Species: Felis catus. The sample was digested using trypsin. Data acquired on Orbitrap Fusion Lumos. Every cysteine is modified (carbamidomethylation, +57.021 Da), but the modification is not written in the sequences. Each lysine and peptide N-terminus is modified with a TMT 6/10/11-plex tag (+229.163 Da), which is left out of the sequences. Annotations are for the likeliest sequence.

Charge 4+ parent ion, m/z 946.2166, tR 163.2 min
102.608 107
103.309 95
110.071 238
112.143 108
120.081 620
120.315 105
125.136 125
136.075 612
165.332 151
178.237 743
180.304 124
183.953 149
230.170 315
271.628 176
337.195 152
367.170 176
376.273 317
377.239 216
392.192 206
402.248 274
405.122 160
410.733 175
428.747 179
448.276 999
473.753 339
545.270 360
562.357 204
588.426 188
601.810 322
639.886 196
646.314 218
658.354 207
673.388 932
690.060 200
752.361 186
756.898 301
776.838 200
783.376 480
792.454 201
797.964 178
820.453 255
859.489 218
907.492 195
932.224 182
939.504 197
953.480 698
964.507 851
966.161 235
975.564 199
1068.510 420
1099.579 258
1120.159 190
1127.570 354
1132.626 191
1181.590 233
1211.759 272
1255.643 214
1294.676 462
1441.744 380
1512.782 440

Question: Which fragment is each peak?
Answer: b2 = 448.28, b4 = 673.39, b7 = 964.51, y8 = 953.48, immonium F = 120.08, immonium Y = 136.08, y6 = 783.38, y11 = 1294.68, y13 = 1512.78, y9 = 1068.51, y12 = 1441.74, b8 = 1127.57, intact tag = 230.17, y13(2+) = 756.90, y3 = 402.25, a8 = 1099.58, b5 = 820.45, immonium H = 110.07, y10 = 1181.59, y5 = 646.31, b1 = 377.24, b9 = 1255.64, y6(2+) = 392.19, b6 = 907.49

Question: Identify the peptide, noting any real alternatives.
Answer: FAPQFSGYQQQDCQELLAFLLDGLHEDLNR
Probability correct: 99%
Not ruled out: none

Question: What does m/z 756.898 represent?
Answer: m/z 756.898 represents y13(2+), namely the last 13 residues (AFLLDGLHEDLNR), charge 2+.

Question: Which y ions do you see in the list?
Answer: y3, y5, y6, y8, y9, y10, y11, y12 and y13.